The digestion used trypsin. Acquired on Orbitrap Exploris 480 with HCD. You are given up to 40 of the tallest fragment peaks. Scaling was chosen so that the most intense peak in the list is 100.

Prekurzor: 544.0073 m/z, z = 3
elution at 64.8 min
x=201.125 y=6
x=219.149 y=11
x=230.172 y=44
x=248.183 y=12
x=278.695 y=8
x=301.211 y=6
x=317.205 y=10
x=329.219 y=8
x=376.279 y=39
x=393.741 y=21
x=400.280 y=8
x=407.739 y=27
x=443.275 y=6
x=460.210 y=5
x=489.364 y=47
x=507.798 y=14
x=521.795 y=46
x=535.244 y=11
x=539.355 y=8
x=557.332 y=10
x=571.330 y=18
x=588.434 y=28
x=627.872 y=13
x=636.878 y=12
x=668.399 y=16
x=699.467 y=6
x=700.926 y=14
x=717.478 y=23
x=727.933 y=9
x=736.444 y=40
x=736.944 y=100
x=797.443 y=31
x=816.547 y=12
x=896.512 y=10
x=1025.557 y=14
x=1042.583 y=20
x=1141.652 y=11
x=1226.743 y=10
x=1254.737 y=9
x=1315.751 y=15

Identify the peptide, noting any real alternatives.
(+229.16)-IREGQ(+0.98)VEVLK(+229.16), 0.90

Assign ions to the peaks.
230.172 intact tag; 376.279 y1; 407.739 b5++; 489.364 y2; 521.795 b7++; 557.332 y8-H2O++; 571.330 b8++; 588.434 y3; 627.872 b9++; 668.399 b4-NH3; 699.467 y4-H2O; 717.478 y4; 797.443 b5-NH3; 816.547 y5; 896.512 b6-NH3; 1025.557 b7-NH3; 1042.583 b7; 1141.652 b8; 1226.743 a9; 1254.737 b9

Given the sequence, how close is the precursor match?
With a calculated m/z of 544.0028, the error comes to +8.2 ppm.

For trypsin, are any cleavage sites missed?
The number of missed sites is 1: after R2.

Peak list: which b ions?
b5, b7, b8 and b9.